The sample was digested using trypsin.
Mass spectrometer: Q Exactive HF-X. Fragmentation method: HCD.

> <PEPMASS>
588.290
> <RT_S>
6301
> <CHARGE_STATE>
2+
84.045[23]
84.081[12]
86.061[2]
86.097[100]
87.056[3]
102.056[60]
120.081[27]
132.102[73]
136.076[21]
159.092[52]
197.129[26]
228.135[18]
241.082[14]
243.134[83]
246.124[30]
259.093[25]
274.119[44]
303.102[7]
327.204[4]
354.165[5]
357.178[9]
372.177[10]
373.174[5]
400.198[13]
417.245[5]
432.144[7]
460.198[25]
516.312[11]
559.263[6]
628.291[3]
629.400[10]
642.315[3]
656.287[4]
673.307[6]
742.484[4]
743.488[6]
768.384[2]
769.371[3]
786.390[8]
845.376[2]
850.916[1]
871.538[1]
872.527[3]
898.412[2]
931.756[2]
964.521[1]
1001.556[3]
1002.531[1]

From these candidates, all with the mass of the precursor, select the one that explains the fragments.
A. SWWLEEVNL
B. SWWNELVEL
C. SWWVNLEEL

C, namely SWWVNLEEL.

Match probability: 99%
Explained peaks: y(1) 132.10, b(2) 274.12, b(3) 460.20, b(4) 559.26, b(5) 673.31, b(6) 786.39, y(2)-H2O 243.13, y(3)-H2O 372.18, b(5)-NH3 656.29, b(6)-H2O 768.38, b(6)-NH3 769.37, b(7)-NH3 898.41, a(2) 246.12, internal NL 228.14, internal EE-H2O 241.08, internal EE 259.09, internal VNL 327.20, internal NLE 357.18, internal WVN 400.20, imm(E-H2O) 84.05, imm(L/I) 86.10, imm(N) 87.06, imm(E) 102.06, imm(W) 159.09